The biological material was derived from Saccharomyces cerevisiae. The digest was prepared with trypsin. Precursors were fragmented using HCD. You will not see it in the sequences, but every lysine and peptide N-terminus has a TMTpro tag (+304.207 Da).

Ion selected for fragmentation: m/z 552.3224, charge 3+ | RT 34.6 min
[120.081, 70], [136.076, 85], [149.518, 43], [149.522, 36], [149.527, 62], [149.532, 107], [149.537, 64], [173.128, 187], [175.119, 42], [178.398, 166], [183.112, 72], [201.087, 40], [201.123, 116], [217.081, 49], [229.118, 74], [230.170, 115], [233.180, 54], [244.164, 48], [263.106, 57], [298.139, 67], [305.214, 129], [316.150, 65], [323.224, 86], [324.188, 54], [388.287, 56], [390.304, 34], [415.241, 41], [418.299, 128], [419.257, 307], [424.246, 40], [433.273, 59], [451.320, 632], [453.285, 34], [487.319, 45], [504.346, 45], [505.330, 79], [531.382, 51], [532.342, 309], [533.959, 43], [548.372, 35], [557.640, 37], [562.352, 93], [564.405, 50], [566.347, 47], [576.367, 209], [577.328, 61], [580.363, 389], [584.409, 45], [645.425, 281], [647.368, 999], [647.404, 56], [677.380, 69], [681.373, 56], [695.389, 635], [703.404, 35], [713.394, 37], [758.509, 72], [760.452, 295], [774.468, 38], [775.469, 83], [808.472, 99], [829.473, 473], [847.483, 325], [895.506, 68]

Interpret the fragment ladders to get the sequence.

For the precursor at m/z 552.3224 in charge state 3+, the neutral mass is 1653.945 Da.

Stepping through the y ions from the C-terminus, beginning from water plus a proton (19.018):
y1 451.320: +432.302 = K(+304.21)
y2 580.363: +129.043 = E
y3 695.389: +115.026 = D
y4 808.472: +113.083 = L/I
y5 895.506: +87.034 = S
Last y ion to whole peptide (MH+): 759.45 = an unassigned stretch

Series: b; read from: N-terminus; start: a proton (1.007):
b1 419.257: +418.250 = N with the terminal +304.21
b2 532.342: +113.085 = L/I
b3 647.368: +115.026 = D
b4 760.452: +113.084 = L/I
b5 847.483: +87.031 = S

Answer: the peptide is NIDLSLDEK, with calculated mass 1653.943 Da. Caveat: nothing in these steps tells L from I.

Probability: 99%
Ions assigned:
- internal-LS-CO, 173.128
- internal-LS-H2O, 183.112
- internal-LS, 201.123
- internal-ID, 229.118
- internal-DLS-H2O, 298.139
- cleaved tag, 305.214
- internal-DLS, 316.150
- b1, 419.257
- y1, 451.320
- a2, 504.346
- b2, 532.342
- y2-H2O, 562.352
- y2, 580.363
- b3, 647.368
- y3-H2O, 677.380
- y3, 695.389
- b4, 760.452
- y4, 808.472
- b5-H2O, 829.473
- b5, 847.483
- y5, 895.506